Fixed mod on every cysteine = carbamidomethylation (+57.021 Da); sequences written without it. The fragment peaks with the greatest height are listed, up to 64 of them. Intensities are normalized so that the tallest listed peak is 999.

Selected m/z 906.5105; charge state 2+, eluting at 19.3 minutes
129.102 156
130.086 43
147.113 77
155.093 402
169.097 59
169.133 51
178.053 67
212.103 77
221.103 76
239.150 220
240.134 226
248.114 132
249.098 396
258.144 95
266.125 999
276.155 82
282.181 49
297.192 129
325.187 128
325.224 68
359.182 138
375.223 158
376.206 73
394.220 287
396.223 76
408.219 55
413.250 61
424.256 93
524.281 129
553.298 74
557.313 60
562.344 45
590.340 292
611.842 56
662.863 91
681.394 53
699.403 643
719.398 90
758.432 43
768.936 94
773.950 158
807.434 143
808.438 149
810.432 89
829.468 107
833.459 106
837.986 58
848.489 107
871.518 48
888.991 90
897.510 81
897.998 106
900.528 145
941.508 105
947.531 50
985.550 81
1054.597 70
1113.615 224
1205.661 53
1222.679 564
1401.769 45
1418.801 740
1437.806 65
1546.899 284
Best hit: HQKPVPALNQPGGIVEK (confident, 99%)
Modified residues: none; Explained intensity: 79%; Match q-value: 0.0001
Explained peaks: 129.102 = y1-18; 130.086 = y1-17; 147.113 = y1; 169.097 = int PA; 212.103 = int PGG; 248.114 = b2-18; 249.098 = b2-17; 258.144 = y2-18; 266.125 = b2; 276.155 = y2; 282.181 = int PAL; 325.187 = int PGGI; 325.224 = int KPV; 375.223 = y3; 376.206 = b3-18; 394.220 = b3; 396.223 = int PALN; 424.256 = int PGGIV; 524.281 = int PALNQ; 553.298 = int PGGIVE; 557.313 = b10(2+); 562.344 = a5; 590.340 = b5; 611.842 = y12(2+); 662.863 = b13(2+); 681.394 = y7-18; 699.403 = y7; 719.398 = b14(2+); 758.432 = b7; 768.936 = b15(2+); 773.950 = y15(2+); 810.432 = y8-17; 829.468 = y16-17(2+); 833.459 = b16(2+); 837.986 = y16(2+); 871.518 = b8; 897.510 = p-18(2+); 897.998 = p-17(2+); 941.508 = y9; 985.550 = b9; 1054.597 = y10; 1113.615 = b10; 1205.661 = y12-17; 1222.679 = y12; 1401.769 = y14-17; 1418.801 = y14; 1437.806 = b14; 1546.899 = y15

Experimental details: Experimental condition: method: data-dependent acquisition. Proteolytic enzyme: trypsin. Fragmentation type: HCD.